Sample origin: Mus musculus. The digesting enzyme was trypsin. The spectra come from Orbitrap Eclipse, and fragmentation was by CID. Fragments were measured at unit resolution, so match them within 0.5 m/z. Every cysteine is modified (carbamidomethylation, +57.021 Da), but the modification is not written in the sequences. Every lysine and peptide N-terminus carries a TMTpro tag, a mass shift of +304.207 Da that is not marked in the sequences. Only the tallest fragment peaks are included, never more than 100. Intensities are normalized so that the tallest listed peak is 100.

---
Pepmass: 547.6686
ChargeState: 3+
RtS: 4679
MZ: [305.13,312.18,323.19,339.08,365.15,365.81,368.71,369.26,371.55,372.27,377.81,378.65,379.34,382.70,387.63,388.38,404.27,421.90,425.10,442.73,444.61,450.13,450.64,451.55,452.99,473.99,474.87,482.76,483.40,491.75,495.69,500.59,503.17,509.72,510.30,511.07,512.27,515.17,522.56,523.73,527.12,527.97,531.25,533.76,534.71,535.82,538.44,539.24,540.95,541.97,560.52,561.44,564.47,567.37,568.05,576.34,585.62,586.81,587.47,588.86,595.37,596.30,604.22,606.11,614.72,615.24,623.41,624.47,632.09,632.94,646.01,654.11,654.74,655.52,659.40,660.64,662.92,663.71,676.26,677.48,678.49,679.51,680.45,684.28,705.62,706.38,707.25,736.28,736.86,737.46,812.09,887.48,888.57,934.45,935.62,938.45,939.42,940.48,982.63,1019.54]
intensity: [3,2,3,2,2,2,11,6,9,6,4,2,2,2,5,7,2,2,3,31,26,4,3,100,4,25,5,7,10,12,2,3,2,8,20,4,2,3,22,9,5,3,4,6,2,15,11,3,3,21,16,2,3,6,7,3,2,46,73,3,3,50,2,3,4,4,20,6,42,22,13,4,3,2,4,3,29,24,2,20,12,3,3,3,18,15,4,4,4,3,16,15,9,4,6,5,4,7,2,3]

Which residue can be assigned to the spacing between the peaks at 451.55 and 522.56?
Measured gap 71.01 versus residue mass 71.04: a match to alanine (A).

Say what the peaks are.
451.55 y1; 522.56 y2; 623.41 y3; 404.27 b1; 576.34 b3; 677.48 b4; 887.48 b6; 444.61 b6++; 510.30 b7++; 596.30 b9++; 473.99 y6-H2O++; 586.81 b9-H2O++; 541.97 parent-H2O+++; 523.73 y2 iso1; 624.47 y3 iso1; 888.57 b6 iso1

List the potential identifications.
#1 VTATPLMTAK 99%

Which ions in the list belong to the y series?
y1, y2 and y3.

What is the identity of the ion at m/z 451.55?
m/z 451.55 is labelled y1, which refers to the last residue (K), charge 1+.

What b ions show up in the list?
b1, b3, b4, b6, b7 and b9.

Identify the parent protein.
Pre-rRNA-processing protein TSR2 homolog (Tsr2, Q8C8T8), residues 122 to 131.